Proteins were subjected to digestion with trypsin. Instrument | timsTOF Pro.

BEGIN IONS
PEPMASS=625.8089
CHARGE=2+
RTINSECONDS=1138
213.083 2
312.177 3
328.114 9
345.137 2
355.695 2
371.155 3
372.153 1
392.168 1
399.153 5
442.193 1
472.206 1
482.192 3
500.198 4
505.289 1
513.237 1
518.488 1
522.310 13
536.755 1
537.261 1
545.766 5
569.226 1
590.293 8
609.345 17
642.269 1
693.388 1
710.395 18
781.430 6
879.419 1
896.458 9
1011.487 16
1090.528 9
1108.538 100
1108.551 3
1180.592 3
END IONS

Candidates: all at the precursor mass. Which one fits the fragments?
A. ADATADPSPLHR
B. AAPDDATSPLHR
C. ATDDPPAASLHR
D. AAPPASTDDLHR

Option B, AAPDDATSPLHR. How many b and y ions match? 5 for A, 11 for B, 3 for C and 4 for D.

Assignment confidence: 99%
Identified fragments:
y2: 312.177
int. PDD: 328.114
y6++: 355.695
int. APDD: 399.153
int. PDDAT: 500.198
y4-NH3: 505.289
y4: 522.310
y10-H2O++: 545.766
y11++: 590.293
y5: 609.345
b7: 642.269
y6: 710.395
y7: 781.430
y8-NH3: 879.419
y8: 896.458
y9: 1011.487
y10-H2O: 1090.528
y10: 1108.538